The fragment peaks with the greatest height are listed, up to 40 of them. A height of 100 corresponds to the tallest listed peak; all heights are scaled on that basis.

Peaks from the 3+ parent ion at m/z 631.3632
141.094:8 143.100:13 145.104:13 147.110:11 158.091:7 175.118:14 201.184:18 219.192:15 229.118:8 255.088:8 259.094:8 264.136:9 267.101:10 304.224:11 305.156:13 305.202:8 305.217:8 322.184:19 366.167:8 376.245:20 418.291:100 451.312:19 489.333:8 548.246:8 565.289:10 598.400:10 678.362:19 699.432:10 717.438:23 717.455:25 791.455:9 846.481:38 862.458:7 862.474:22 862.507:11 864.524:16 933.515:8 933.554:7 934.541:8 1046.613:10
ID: (itraq8)-LPTTEIAAIINEFR
ID confidence: almost certain
Competing matches: nothing close
Chemical formula: C79[13C]7H142N21[15N]O25
Monoisotopic mass: 1891.0722 Da
Matched intensity: 50%
Backbone bonds with an ion: 9 of 13
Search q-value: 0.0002
Precursor neutral mass: 1891.068 Da
Residues the ladder does not order: P2-T4, I10-E12
Marked peaks:
- y1-NH3, 158.091
- y1, 175.118
- y2-NH3, 305.156
- y2, 322.184
- b1, 418.291
- y4-NH3, 548.246
- y5, 678.362
- b4-H2O, 699.432
- b4, 717.438
- y6, 791.455
- b5, 846.481
- y7, 862.474
- y8, 933.515
- y9, 1046.613

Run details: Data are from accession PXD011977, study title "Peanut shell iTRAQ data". Taxon: Arachis hypogaea. Sample details: run type: fraction series; material: shell; extract: high-pH reversed-phase peptide fraction; itraq channels: mixed treatment conditions. Digested with trypsin. Spectra were acquired on TripleTOF 5600.